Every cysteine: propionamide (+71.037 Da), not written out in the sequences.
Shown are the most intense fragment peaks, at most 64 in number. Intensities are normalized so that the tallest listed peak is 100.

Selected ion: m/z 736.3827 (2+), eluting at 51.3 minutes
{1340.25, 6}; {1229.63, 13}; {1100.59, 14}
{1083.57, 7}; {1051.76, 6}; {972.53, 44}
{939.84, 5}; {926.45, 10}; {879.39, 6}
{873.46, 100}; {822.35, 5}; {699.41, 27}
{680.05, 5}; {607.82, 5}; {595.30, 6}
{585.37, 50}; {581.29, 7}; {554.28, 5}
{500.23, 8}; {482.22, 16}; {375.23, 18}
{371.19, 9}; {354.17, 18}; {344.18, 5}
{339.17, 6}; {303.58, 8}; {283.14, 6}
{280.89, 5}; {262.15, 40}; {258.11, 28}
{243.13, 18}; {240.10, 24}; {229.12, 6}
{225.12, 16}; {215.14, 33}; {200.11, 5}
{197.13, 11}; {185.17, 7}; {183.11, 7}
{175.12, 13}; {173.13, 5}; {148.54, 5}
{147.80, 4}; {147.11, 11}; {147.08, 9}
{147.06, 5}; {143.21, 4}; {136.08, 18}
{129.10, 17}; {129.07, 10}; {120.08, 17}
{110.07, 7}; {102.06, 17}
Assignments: y1 +R at 175.12; y2 +S at 262.15; y3 +I at 375.23; y5 +PI at 585.37; y6 +N at 699.41; y7 +C at 873.46; y8 +V at 972.53; y9 +Q at 1100.59; y10 +E at 1229.63; b2 +EL at 243.13; b4 +EQ at 500.23; y9-NH3 at 1083.57; b2-H2O at 225.12; b3-H2O at 354.17; b4-H2O at 482.22; b5-H2O at 581.29; a1 at 102.06; a2 at 215.14; a3 at 344.18; int EQ-H2O at 240.10; int EQ at 258.11; int LEQ at 371.19
Putative peptide: ELEQVCNPIISR
Probability: 0.99
Formula: C62H106N18O21S
Calculated mass: 1470.7501 Da
Intensity explained: 69%
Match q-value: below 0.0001

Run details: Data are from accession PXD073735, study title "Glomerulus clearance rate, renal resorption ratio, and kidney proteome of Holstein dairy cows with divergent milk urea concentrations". The sample material stems from Bos taurus. Sample details: strain: German Holstein; material: kidney cortex and medulla; medium: total mixed ration, 15% crude protein. The proteins had been digested by trypsin. Mass spectrometer used: Q Exactive HF.